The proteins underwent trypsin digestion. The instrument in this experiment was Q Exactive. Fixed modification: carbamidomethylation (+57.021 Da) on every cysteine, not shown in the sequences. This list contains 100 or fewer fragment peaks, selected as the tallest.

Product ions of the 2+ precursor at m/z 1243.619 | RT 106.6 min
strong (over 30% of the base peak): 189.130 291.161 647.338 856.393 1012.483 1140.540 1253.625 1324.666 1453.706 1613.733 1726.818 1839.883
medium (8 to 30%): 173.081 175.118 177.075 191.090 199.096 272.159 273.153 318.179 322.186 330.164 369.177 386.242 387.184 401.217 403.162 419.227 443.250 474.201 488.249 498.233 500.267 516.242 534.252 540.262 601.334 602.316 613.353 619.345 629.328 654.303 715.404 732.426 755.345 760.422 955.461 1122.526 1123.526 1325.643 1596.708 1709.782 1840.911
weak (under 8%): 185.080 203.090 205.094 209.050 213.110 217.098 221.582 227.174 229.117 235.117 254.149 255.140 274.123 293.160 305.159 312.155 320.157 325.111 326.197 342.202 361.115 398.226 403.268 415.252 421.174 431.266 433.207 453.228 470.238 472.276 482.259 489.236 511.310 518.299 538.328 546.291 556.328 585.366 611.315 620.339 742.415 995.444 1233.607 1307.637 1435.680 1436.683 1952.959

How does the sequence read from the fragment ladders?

The precursor has m/z 1243.619 and charge 2+, which gives a neutral mass of 2485.223 Da.

y ions in order from the C-terminus, measured from water plus a proton (19.018):
y1 175.118: +156.100 = R
y2 322.186: +147.068 = F
y3 453.228: +131.042 = M
y4 540.262: +87.034 = S
y5 654.303: +114.041 = N
y6 755.345: +101.042 = T
y7 856.393: +101.048 = T
y8 955.461: +99.068 = V
y9 1012.483: +57.022 = G
y10 1140.540: +128.057 = Q
y11 1253.625: +113.085 = L/I
y12 1324.666: +71.041 = A
y13 1453.706: +129.040 = E
y14 1613.733: +160.027 = C(+57.02)
y15 1726.818: +113.085 = L/I
y16 1839.883: +113.065 = L/I
y17 1952.959: +113.076 = L/I
Subtracting the last y ion from MH+: 533.27 = a gap, left open

b-ion series, N-terminus onward, starting at 1.007 (a proton):
b2 205.094: +204.087 = a gap, perhaps F + G
b3 318.179: +113.085 = L/I
b4 419.227: +101.048 = T
b5 534.252: +115.025 = D
b6 647.338: +113.086 = L/I
b7 760.422: +113.084 = L/I
b(n) 1233.607: +473.185 = a gap, left open

Partial sequence: <204.087>LTDLLLCEALQGVTTNSMFR. Leu and Ile weigh the same, so both are written L.

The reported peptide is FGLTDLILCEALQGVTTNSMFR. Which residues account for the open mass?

Gap 204.087 -> FG (204.090)
Whole peptide: calculated 2485.235 Da, measured 2485.223.

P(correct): 99%
Assignments: y15 1726.818 | y9 1012.483 | y14 1613.733 | y7 856.393 | y10 1140.540 | y12 1324.666 | y11 1253.625 | y13 1453.706 | b6 647.338 | y16 1839.883 | b6-H2O 629.328 | b5-H2O 516.242 | int(LTD) 330.164 | b5 534.252 | y1 175.118 | y6 755.345 | b7 760.422 | a6 619.345 | int(GLTD) 387.184 | b3 318.179 | y4 540.262 | y10-NH3 1123.526 | y5 654.303 | y14-NH3 1596.708 | int(LCE) 403.162 | y15-NH3 1709.782 | int(LTDL) 443.250 | y8 955.461 | y2 322.186 | b4 419.227 | y10-H2O 1122.526 | a7 732.426 | b4-H2O 401.217 | int(LCEA) 474.201 | int(GLT) 272.159 | int(DLI) 342.202 | b7-H2O 742.415 | y17 1952.959 | int(DL) 229.117 | int(CEA) 361.115 | y3 453.228 | y13-NH3 1436.683 | int(LI) 227.174 | y9-NH3 995.444 | y2-NH3 305.159 | int(LC) 274.123 | y13-H2O 1435.680 | b11 1233.607 | b2 205.094 | int(LTD-H2O) 312.155 | y12-NH3 1307.637 | int(GLT-H2O) 254.149